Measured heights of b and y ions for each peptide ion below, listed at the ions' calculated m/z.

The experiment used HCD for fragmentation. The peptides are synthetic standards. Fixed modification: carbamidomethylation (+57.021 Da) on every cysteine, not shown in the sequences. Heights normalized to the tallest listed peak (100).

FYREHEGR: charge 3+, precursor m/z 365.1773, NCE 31
(175.119, 34) y1, (232.140, 39) y2, (249.625, 6) y4++, (361.183, 30) y3, (367.174, 6) b5++, (392.196, 27) y6++,
(467.240, 5) b3, (473.728, 100) y7++, (498.242, 12) y4, (627.284, 14) y5, (733.342, 3) b5

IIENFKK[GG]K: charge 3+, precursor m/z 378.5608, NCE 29
(147.113, 12) y1, (227.175, 5) b2, (332.711, 13) y4++, (389.251, 50) y2, (389.732, 46) y5++, (454.253, 74) y6++,
(510.795, 100) y7++, (517.346, 30) y3, (664.414, 41) y4, (778.457, 61) y5, (907.500, 32) y6

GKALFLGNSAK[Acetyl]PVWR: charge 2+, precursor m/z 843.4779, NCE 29
(175.119, 9) y1, (186.124, 15) b2, (257.161, 12) b3, (361.198, 8) y2, (370.245, 21) b4, (517.313, 19) b5,
(557.319, 50) y4, (630.397, 19) b6, (687.419, 3) b7, (727.425, 13) y5, (798.462, 15) y6, (814.967, 3) y14++,
(885.494, 17) y7, (888.494, 2) b9, (959.531, 2) b10, (999.537, 21) y8, (1056.558, 100) y9, (1129.636, 13) b11,
(1169.643, 62) y10, (1316.711, 51) y11, (1429.795, 13) y12, (1500.832, 9) y13

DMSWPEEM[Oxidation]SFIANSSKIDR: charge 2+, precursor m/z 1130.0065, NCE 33
(175.119, 24) y1, (247.075, 11) b2, (290.146, 8) y2, (334.107, 37) b3, (403.230, 7) y3, (618.357, 7) y5,
(705.389, 18) y6, (757.369, 8) y13++, (819.432, 26) y7, (870.417, 100) y15++, (890.469, 66) y8, (963.457, 24) y16++,
(1003.553, 31) y9, (1006.973, 7) y17++, (1237.654, 27) y11

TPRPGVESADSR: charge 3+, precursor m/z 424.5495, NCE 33
(175.119, 14) y1, (199.108, 2) b2, (224.611, 1) y4++, (255.145, 3) b5++, (262.151, 100) y2, (268.127, 2) y5++,
(304.679, 4) b6++, (355.209, 8) b3, (369.201, 3) b7++, (377.178, 29) y3, (412.717, 1) b8++, (448.215, 24) y4,
(459.220, 2) y9++, (509.283, 44) b5, (535.247, 47) y5, (537.270, 4) y10++, (585.797, 30) y11++, (608.352, 41) b6,
(664.290, 16) y6, (737.394, 14) b7, (820.380, 1) y8, (824.426, 2) b8, (917.432, 5) y9

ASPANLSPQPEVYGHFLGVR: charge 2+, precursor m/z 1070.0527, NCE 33
(175.119, 8) y1, (256.129, 5) b3, (274.187, 2) y2, (327.166, 5) b4, (331.209, 8) y3, (441.209, 6) b5,
(444.293, 7) y4, (554.293, 11) b6, (591.361, 7) y5, (637.338, 14) y11++, (641.325, 7) b7, (728.420, 6) y6,
(749.894, 4) y13++, (785.442, 15) y7, (793.410, 3) y14++, (948.505, 19) y8, (991.018, 1) y18++, (1047.573, 13) y9,
(1176.616, 3) y10, (1273.669, 73) y11, (1401.727, 6) y12, (1498.780, 100) y13, (1585.812, 35) y14, (1698.896, 5) y15,
(1812.939, 2) y16

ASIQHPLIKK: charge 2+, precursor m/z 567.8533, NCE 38
(147.113, 57) y1, (159.076, 13) b2, (272.160, 6) b3, (275.208, 59) y2, (388.292, 17) y3, (400.219, 7) b4,
(501.376, 14) y4, (532.335, 5) y9++, (537.278, 41) b5, (598.429, 100) y5, (634.331, 8) b6, (735.488, 36) y6,
(747.415, 26) b7, (860.499, 11) b8, (863.546, 13) y7, (976.630, 8) y8

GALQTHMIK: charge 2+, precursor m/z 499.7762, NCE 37
(129.066, 40) b2, (147.113, 90) y1, (242.150, 63) b3, (260.197, 36) y2, (264.652, 2) y4++, (315.176, 2) y5++,
(370.208, 17) b4, (379.205, 6) y6++, (391.237, 63) y3, (435.747, 17) y7++, (471.265, 5) y8++, (528.296, 55) y4,
(608.315, 17) b6, (629.344, 100) y5, (757.403, 57) y6, (870.487, 24) y7

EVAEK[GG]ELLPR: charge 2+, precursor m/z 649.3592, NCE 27
(175.119, 6) y1, (229.118, 17) b2, (272.172, 100) y2, (300.155, 5) b3, (385.256, 40) y3, (429.198, 4) b4,
(435.264, 15) y6++, (498.340, 20) y4, (499.785, 12) y7++, (535.304, 53) y8++, (584.838, 6) y9++, (627.382, 39) y5,
(671.336, 5) b5, (800.378, 3) b6, (869.520, 31) y6, (913.463, 8) b7, (998.563, 28) y7, (1026.547, 17) b8,
(1069.600, 54) y8

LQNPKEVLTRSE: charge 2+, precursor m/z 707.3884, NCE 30
(242.150, 89) b2, (356.193, 44) b3, (481.269, 11) y8++, (529.796, 56) y9++, (586.817, 100) y10++, (590.346, 11) b10++,
(605.325, 22) y5, (650.846, 22) y11++, (704.394, 33) y6, (833.436, 44) y7, (1058.584, 100) y9, (1172.627, 56) y10

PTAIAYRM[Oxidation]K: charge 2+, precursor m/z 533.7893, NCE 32
(147.113, 4) y1, (199.108, 57) b2, (270.145, 63) b3, (294.148, 4) y2, (342.679, 5) y5++, (383.229, 18) b4,
(399.221, 10) y6++, (434.739, 24) y7++, (450.249, 7) y3, (454.266, 8) b5, (460.737, 1) b8++, (485.263, 35) y8++,
(613.313, 31) y4, (684.350, 100) y5, (773.430, 4) b7, (797.434, 54) y6, (868.471, 95) y7, (920.466, 1) b8,
(969.519, 58) y8

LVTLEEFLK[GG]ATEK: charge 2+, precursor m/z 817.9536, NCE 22
(147.113, 12) y1, (213.160, 14) b2, (276.155, 9) y2, (314.207, 18) b3, (377.203, 19) y3, (427.292, 6) b4,
(448.240, 35) y4, (556.334, 12) b5, (661.354, 11) y10++, (685.377, 14) b6, (690.378, 47) y5, (711.877, 100) y11++,
(761.412, 18) y12++, (803.462, 32) y6, (832.445, 15) b7, (945.529, 22) b8, (950.531, 30) y7, (1079.573, 38) y8,
(1187.667, 24) b9, (1208.616, 38) y9, (1258.704, 13) b10, (1321.700, 15) y10, (1422.747, 25) y11, (1488.794, 5) b12